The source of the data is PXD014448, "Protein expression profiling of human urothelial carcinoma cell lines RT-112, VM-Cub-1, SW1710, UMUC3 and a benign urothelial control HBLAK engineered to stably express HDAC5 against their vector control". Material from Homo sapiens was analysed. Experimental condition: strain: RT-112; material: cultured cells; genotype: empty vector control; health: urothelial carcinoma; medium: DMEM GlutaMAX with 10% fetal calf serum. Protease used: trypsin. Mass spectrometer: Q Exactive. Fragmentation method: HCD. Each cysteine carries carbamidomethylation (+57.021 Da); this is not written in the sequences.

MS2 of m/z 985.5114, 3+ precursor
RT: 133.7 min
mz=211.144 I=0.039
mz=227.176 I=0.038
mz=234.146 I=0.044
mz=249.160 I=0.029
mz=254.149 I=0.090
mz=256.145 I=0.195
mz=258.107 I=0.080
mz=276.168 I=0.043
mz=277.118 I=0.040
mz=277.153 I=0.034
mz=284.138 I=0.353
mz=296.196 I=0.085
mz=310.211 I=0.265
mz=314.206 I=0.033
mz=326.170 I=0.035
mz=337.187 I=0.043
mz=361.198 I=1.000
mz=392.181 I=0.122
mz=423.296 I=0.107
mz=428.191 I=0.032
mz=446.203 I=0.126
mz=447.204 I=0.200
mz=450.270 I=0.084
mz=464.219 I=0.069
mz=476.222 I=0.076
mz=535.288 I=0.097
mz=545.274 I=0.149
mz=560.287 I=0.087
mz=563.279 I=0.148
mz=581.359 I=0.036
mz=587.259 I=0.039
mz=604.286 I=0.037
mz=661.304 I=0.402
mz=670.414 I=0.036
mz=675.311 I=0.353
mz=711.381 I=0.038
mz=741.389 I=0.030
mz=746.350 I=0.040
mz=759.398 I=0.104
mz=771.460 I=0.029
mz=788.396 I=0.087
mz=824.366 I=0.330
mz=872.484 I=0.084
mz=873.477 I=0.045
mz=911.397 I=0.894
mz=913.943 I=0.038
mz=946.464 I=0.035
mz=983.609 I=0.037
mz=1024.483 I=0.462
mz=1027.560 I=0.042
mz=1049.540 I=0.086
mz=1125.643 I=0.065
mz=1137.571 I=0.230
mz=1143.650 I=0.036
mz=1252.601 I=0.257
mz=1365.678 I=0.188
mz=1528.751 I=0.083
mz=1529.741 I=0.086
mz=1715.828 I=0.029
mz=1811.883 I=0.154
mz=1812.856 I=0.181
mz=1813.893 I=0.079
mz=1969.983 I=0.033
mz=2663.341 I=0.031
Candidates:
1. VTASGFPVILSAPWYLDLISYGQDWR	confident
Mods: none
Molecular formula: C141H204N32O38
Precursor mass error: +3.7 ppm
Cleavages seen: 16 of 25
Species: Homo sapiens
Measured neutral mass: 2953.512 Da
Assigned peaks:
mz=211.144 I=0.039 id=?
mz=227.176 I=0.038 id=internal IL
mz=234.146 I=0.044 id=?
mz=249.160 I=0.029 id=internal YL-CO
mz=254.149 I=0.090 id=b3-H2O
mz=256.145 I=0.195 id=internal PW-CO
mz=258.107 I=0.080 id=?
mz=276.168 I=0.043 id=?
mz=277.118 I=0.040 id=?
mz=277.153 I=0.034 id=internal YL
mz=284.138 I=0.353 id=internal PW
mz=296.196 I=0.085 id=internal ILS-H2O
mz=310.211 I=0.265 id=internal PVI
mz=314.206 I=0.033 id=internal ILS
mz=326.170 I=0.035 id=?
mz=337.187 I=0.043 id=?
mz=361.198 I=1.000 id=y2
mz=392.181 I=0.122 id=internal YLD
mz=423.296 I=0.107 id=internal PVIL
mz=428.191 I=0.032 id=?
mz=446.203 I=0.126 id=?
mz=447.204 I=0.200 id=y7-H2O^2
mz=450.270 I=0.084 id=?
mz=464.219 I=0.069 id=?
mz=476.222 I=0.076 id=y3
mz=535.288 I=0.097 id=a6
mz=545.274 I=0.149 id=b6-H2O
mz=560.287 I=0.087 id=y9-H2O^2
mz=563.279 I=0.148 id=b6
mz=581.359 I=0.036 id=?
mz=587.259 I=0.039 id=y4-NH3
mz=604.286 I=0.037 id=y4
mz=661.304 I=0.402 id=y5
mz=670.414 I=0.036 id=?
mz=675.311 I=0.353 id=internal PWYLD
mz=711.381 I=0.038 id=?
mz=741.389 I=0.030 id=b8-H2O
mz=746.350 I=0.040 id=?
mz=759.398 I=0.104 id=b8
mz=771.460 I=0.029 id=?
mz=788.396 I=0.087 id=internal PWYLDL
mz=824.366 I=0.330 id=y6
mz=872.484 I=0.084 id=b9
mz=873.477 I=0.045 id=?
mz=911.397 I=0.894 id=y7
mz=913.943 I=0.038 id=?
mz=946.464 I=0.035 id=?
mz=983.609 I=0.037 id=?
mz=1024.483 I=0.462 id=y8
mz=1027.560 I=0.042 id=?
mz=1049.540 I=0.086 id=?
mz=1125.643 I=0.065 id=b12-H2O
mz=1137.571 I=0.230 id=y9
mz=1143.650 I=0.036 id=b12
mz=1252.601 I=0.257 id=y10
mz=1365.678 I=0.188 id=y11
mz=1528.751 I=0.083 id=y12
mz=1529.741 I=0.086 id=y12 13C
mz=1715.828 I=0.029 id=?
mz=1811.883 I=0.154 id=y14
mz=1812.856 I=0.181 id=?
mz=1813.893 I=0.079 id=?
mz=1969.983 I=0.033 id=y16
mz=2663.341 I=0.031 id=?